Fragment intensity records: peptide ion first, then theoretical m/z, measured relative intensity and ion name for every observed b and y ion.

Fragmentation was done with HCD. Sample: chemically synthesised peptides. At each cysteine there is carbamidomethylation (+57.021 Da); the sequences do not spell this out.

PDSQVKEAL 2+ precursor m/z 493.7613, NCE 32
889.463	100 = y(8)
132.102	93 = y(1)
213.087	79 = b(2)
527.246	55 = b(5)
460.277	54 = y(4)
774.436	50 = y(7)
203.139	46 = y(2)
428.178	40 = b(4)
559.345	36 = y(5)
300.119	34 = b(3)
392.695	25 = b(7)++
784.384	13 = b(7)
655.341	12 = b(6)

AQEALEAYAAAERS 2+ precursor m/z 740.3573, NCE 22
200.103	100 = b(2)
967.448	93 = y(9)
767.368	80 = y(7)
838.405	76 = y(8)
604.305	72 = y(6)
400.183	64 = b(4)
329.146	63 = b(3)
533.268	61 = y(5)
513.267	59 = b(5)
462.231	54 = y(4)
1280.612	45 = y(12)
1080.532	42 = y(10)
642.309	38 = b(6)
687.836	38 = b(13)++
713.346	34 = b(7)
1151.569	32 = y(11)
391.194	25 = y(3)
876.410	21 = b(8)
262.151	19 = y(2)
947.447	17 = b(9)
1018.484	13 = b(10)
640.810	12 = y(12)++
704.839	6 = y(13)++
1089.521	6 = b(11)
1218.564	3 = b(12)
540.770	1 = y(10)++

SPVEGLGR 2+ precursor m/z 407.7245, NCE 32
531.289	100 = y(5)
630.357	68 = y(6)
402.246	61 = y(4)
185.092	33 = b(2)
364.208	25 = y(7)++
284.160	8 = b(3)
175.119	7 = y(1)
266.148	7 = y(5)++
232.140	5 = y(2)
345.224	4 = y(3)
727.410	4 = y(7)
413.203	2 = b(4)
640.330	2 = b(7)

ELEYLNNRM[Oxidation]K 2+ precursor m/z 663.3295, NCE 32
678.335	100 = y(5)
243.134	80 = b(2)
791.419	76 = y(6)
954.483	76 = y(7)
372.177	71 = b(3)
477.745	60 = y(7)++
542.266	58 = y(8)++
1083.525	54 = y(8)
598.808	31 = y(9)++
564.292	26 = y(4)
535.240	16 = b(4)
396.213	15 = y(6)++
147.113	10 = y(1)
294.148	8 = y(2)
450.249	8 = y(3)
1032.511	5 = b(8)
339.671	4 = y(5)++
648.324	4 = b(5)
1179.546	4 = b(9)

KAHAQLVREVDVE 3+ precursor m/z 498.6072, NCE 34
624.346	100 = b(11)++
148.060	62 = y(1)
673.881	9 = b(12)++
247.129	6 = y(2)
337.198	5 = b(3)
517.299	5 = b(9)++
566.833	5 = b(10)++
408.235	3 = b(4)
200.139	2 = b(2)
452.777	2 = b(8)++
268.651	1 = b(5)++
325.193	1 = b(6)++
536.294	1 = b(5)
649.378	1 = b(6)

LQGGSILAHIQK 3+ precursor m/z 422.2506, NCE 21
512.301	100 = y(10)++
242.150	26 = b(2)
576.330	17 = y(11)++
596.352	15 = y(5)
709.436	14 = y(6)
525.314	7 = y(4)
147.113	5 = y(1)
483.790	4 = y(9)++
877.489	4 = b(9)
275.171	3 = y(2)
355.221	3 = y(6)++
388.255	3 = y(3)
411.763	3 = y(7)++
455.279	3 = y(8)++
263.161	2 = y(4)++
298.679	2 = y(5)++
299.171	2 = b(3)
556.309	2 = b(6)
822.520	2 = y(7)